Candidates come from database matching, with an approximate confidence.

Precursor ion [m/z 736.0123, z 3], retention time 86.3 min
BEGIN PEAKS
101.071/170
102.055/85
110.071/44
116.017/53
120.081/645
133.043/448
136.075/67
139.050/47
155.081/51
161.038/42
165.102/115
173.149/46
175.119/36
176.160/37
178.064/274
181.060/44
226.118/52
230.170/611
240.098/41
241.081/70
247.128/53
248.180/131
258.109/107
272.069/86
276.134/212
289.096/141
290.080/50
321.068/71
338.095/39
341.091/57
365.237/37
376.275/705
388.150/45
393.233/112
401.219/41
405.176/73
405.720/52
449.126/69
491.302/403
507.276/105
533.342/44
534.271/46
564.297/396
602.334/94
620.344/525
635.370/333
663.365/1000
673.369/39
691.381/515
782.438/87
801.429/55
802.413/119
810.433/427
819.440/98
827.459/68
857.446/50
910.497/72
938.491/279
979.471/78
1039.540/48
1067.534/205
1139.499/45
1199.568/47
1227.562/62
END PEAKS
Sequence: [TMT6plex]-YNGVFQEC[Carbamidomethyl]C[Carbamidomethyl]QAEDK[TMT6plex] (confidence 99%)
Mods: a TMT 6/10/11-plex tag on the N-terminus, carbamidomethylation on C8, carbamidomethylation on C9 and a TMT 6/10/11-plex tag on K14; Elemental formula: C88[13C]8H146N22[15N]2O31S2; Backbone bonds with an ion: 13 of 13; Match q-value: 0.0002; From protein: Albumin (ALB, P02769); Organism: Bos taurus
Assigned peaks:
y1: 376.28
y2: 491.30
y3: 620.34
y4: 691.38
y5: 819.44
y6: 979.47
y7: 1139.50
b1: 393.23
b2: 507.28
b3: 564.30
b4: 663.37
b5: 810.43
b6: 938.49
b7: 1067.53
b8: 1227.56
y3-H2O: 602.33
y4-H2O: 673.37
y5-H2O: 801.43
y5-NH3: 802.41
y5-H2O++: 401.22
a1: 365.24
a4: 635.37
a5: 782.44
a6: 910.50
a7: 1039.54
a8: 1199.57
int. QE-H2O: 240.10
int. QE: 258.11
int. EC[Carbamidomethyl]-H2O: 272.07
int. FQ: 276.13
int. C[Carbamidomethyl]Q: 289.10
int. EC[Carbamidomethyl]: 290.08
int. C[Carbamidomethyl]C[Carbamidomethyl]: 321.07
int. FQE: 405.18
int. C[Carbamidomethyl]C[Carbamidomethyl]Q: 449.13
Imm-Q: 101.07
Imm-E: 102.06
Imm-F: 120.08
Imm-C(cam): 133.04
Imm-Y: 136.08
cleaved tag: 230.17

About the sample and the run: Biological source: Mus musculus. Sample details: material: primary lung fibroblasts; tmt channels: control, hypoosmotic, hyperosmotic, low temperature, high temperature (duplicates) mixed in one run. The peptides result from digestion with trypsin. Spectra were acquired by HCD fragmentation; the instrument was Q Exactive.